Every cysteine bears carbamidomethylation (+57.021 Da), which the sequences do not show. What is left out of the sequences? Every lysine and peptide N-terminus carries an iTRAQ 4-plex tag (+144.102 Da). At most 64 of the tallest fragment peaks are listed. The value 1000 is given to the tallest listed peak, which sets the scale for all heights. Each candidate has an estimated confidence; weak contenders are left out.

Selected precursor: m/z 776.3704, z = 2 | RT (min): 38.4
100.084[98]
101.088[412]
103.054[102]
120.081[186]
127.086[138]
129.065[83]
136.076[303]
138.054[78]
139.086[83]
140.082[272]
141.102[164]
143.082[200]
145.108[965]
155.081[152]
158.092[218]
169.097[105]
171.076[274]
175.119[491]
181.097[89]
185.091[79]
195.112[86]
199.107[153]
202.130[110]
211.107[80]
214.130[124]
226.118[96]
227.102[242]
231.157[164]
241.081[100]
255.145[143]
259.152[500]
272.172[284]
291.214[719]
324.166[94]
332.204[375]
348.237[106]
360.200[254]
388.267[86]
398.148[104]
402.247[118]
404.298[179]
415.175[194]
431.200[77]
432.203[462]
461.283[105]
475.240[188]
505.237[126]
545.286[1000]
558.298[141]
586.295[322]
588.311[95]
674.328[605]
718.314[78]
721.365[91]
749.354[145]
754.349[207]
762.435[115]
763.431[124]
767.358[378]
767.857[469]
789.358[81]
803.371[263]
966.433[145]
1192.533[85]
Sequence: NTPEYEELCPR
Probability: 99%
Other candidates: none in contention
Modifications: only the fixed ones
Molecular formula: C63[13C]3H102N17[15N]O23S
Monoisotopic mass: 1550.7157 Da
Precursor mass error: +6.8 ppm
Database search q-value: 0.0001
Source protein: Fibrillin-1 (FBN1, P35555)
Residues: 1000-1010
Species: Homo sapiens
Observed mass: 1550.726 Da
Residues whose order the peaks leave open: P3-E4
Matched peaks: 136.076 is immonium Y, 145.108 is intact tag, 158.092 is y1-NH3, 175.119 is y1, 181.097 is int. TP-H2O, 199.107 is int. TP, 227.102 is int. PE, 231.157 is a1, 255.145 is y2-NH3, 259.152 is b1, 272.172 is y2, 332.204 is a2, 360.200 is b2, 415.175 is y3-NH3, 432.203 is y3, 545.286 is y4, 558.298 is a4, 586.295 is b4, 674.328 is y5, 721.365 is a5, 749.354 is b5, 767.358 is parent-H2O(2+), 767.857 is parent-NH3(2+), 803.371 is y6, 966.433 is y7, 1192.533 is y9

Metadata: The sample is from Homo sapiens. Sample conditions: material: brain vessel tissue; groups in itraq mix: control and three intracranial aneurysm subgroups (pooled). The protein sample was treated with trypsin for digestion. Fragment spectra were generated by HCD and measured on LTQ Orbitrap.